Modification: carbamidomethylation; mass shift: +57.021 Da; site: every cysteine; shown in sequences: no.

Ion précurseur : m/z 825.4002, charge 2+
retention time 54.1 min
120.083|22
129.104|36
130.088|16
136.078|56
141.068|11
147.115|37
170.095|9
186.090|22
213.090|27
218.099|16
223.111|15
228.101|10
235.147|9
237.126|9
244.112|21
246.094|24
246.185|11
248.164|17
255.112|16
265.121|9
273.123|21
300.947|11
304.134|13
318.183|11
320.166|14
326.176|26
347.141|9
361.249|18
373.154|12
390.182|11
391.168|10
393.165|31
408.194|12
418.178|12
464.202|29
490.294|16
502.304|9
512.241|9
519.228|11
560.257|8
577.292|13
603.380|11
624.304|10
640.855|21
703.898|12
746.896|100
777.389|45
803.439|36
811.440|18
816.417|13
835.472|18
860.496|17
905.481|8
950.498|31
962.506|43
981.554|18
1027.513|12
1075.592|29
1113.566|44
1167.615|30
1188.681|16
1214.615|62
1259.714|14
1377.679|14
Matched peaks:
1214.615  y10
136.078  immonium Y
1113.566  y9
147.115  y1
129.104  y1-18
950.498  y8
186.090  b3
273.123  b4
361.249  y3
835.472  y7
248.164  y2
255.112  b4-18
130.088  y1-17
490.294  y4
1377.679  y11
418.178  b5-18
603.380  y5
519.228  b6-18
Potential peptides:
1. GGASYTYDTMLELTK: firm
Precursor mass error: +12.4 ppm
Bonds covered: 11 of 14
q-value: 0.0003
Protein match: Probable nicotinate-nucleotide adenylyltransferase (nadD, A0A1D2LBH4)
Position in protein: 81-95

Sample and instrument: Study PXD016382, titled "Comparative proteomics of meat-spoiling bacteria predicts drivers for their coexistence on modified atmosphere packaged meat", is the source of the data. Conditions of this sample: material: bacterial cells; medium: meat simulation medium; time: exponential growth phase. Digest: trypsin. Spectra were acquired by HCD fragmentation; the instrument was Q Exactive HF-X.